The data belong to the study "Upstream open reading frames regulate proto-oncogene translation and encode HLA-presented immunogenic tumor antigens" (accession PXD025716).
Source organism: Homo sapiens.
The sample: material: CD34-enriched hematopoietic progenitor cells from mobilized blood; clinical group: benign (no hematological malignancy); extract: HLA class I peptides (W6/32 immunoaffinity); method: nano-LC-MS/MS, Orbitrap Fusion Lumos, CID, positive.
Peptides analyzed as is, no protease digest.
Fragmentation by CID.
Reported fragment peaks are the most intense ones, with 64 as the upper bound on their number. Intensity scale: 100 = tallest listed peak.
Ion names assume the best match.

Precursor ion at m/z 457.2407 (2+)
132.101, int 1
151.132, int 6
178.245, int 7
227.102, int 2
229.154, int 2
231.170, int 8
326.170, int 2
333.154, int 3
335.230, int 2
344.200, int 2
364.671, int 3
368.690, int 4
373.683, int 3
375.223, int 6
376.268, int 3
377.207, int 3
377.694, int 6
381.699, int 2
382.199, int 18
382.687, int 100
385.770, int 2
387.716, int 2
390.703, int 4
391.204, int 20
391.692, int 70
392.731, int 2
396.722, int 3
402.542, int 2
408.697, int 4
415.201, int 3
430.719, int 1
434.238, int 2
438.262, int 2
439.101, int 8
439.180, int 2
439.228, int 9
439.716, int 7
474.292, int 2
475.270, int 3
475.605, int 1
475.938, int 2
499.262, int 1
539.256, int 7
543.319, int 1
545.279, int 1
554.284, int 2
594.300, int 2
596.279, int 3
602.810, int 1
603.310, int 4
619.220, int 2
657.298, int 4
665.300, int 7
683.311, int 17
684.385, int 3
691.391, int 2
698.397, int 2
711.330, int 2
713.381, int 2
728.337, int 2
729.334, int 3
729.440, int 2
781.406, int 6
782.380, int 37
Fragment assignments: {"y1": 132.101, "y2": 231.170, "y4": 375.223, "y5": 474.292, "b5": 539.256, "b6": 596.279, "b7": 683.311, "b8": 782.380, "b8²⁺": 391.692, "y6-H2O": 543.319, "b7-H2O": 665.300, "b7-H2O²⁺": 333.154, "b8-H2O²⁺": 382.687}
Best match: HQSSVGSVL
ID confidence: 99%
Modified residues: none; Chemical formula: C38H64N12O14; Calculated monoisotopic mass: 912.4665 Da; Error: +0.4 ppm; Intensity explained: 59%; Bonds covered: 5 of 8; Organism: Homo sapiens; Precursor neutral mass: 912.467 Da